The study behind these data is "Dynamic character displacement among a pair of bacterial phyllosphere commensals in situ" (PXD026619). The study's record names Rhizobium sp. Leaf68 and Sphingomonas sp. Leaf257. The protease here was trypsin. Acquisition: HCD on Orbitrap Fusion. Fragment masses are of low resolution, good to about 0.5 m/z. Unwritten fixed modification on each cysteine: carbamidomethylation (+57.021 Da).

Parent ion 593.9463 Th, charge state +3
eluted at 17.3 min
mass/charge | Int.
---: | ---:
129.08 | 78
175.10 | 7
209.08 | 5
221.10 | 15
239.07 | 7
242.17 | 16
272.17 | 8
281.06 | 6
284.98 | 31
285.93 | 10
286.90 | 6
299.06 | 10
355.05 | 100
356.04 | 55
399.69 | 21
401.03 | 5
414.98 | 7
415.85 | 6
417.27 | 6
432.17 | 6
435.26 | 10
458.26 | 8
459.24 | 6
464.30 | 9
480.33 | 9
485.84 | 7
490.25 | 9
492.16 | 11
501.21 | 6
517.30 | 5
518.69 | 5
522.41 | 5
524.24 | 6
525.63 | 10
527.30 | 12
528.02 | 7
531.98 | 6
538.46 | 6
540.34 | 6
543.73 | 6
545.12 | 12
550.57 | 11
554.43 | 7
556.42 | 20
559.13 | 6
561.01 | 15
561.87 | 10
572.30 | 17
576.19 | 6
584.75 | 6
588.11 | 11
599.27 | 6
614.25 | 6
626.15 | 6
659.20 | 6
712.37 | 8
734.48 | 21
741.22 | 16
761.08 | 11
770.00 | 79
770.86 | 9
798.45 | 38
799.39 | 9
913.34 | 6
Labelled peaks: y_1 = 175.10; b_2 = 242.17; y_2 = 272.17; y_6 2+ = 399.69; y_3-H2O = 417.27; y_3 = 435.26; y_12 3+ = 490.25; b_9 2+ = 492.16; y_8 2+ = 525.63; b_5-NH3 = 527.30; b_10 2+ = 540.34; y_14 3+ = 556.42; y_4 = 572.30; p-H2O 3+ = 588.11; b_6 = 659.20; b_7-H2O = 712.37; y_12 2+ = 734.48; y_13-H2O 2+ = 761.08; y_13 2+ = 770.00; y_6 = 798.45; y_6 isotope = 799.39; y_7 = 913.34
Rank 1: LKAACDAHDPEHYPR 0.99
Formula: C76H114N24O24S
Theoretical neutral mass: 1778.8159 Da
Error: +0.7 ppm
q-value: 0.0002
Residues whose order the peaks leave open: A4-D6